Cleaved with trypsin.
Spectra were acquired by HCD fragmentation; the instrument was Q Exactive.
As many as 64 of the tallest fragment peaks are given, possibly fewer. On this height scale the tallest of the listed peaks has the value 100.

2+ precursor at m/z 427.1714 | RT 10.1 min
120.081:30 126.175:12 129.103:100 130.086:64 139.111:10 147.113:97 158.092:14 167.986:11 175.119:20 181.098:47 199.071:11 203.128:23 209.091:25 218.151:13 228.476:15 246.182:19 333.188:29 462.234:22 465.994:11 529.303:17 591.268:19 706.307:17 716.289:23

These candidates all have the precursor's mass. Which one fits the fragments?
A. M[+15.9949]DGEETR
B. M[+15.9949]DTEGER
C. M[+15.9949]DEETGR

Result: C, M[+15.9949]DEETGR.

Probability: 99%
Marked peaks: 158.09 = y1-NH3, 175.12 = y1, 199.07 = b2-CH4SO, 333.19 = y3, 462.23 = y4, 591.27 = y5, 706.31 = y6